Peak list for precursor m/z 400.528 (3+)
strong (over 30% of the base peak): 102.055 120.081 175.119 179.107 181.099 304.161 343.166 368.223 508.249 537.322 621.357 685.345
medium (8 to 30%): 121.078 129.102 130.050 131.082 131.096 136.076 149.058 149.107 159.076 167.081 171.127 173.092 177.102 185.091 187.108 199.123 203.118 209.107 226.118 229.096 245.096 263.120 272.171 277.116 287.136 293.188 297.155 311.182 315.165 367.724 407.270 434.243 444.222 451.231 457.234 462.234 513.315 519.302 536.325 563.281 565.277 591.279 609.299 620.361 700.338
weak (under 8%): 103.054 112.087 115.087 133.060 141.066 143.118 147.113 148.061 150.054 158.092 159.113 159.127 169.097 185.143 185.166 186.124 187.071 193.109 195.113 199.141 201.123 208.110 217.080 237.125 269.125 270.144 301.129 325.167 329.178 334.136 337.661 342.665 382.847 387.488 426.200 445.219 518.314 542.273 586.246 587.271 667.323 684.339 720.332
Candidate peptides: {"KGEFETGFER": "confident, 99%"}
PTMs: none
Elemental formula: C53H78N14O18
Explained intensity: 32%
Peak labels: 102.055 (imm. E) | 112.087 (imm. R-NH3) | 120.081 (imm. F) | 158.092 (y1-NH3+) | 169.097 (b2-NH3+) | 175.119 (y1+) | 186.124 (b2+) | 226.118 (y3++) | 287.136 (y2-NH3+) | 297.155 (b3-H2O+) | 304.161 (y2+) | 315.165 (b3+) | 337.661 (b6-H2O++) | 434.243 (a4+) | 444.222 (b4-H2O+) | 451.231 (y3+) | 462.234 (b4+) | 508.249 (y4+) | 563.281 (a5+) | 591.279 (b5+) | 609.299 (y5+) | 720.332 (y6-H2O+)

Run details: Biological source: Physcomitrium patens. Experimental condition: material: protonema; treatment: low light; mixed genotypes: wild type background (plastid roGFP2 sensor line) and gr1 knockout. The protease here was trypsin. Instrument: Q Exactive; fragmentation: HCD.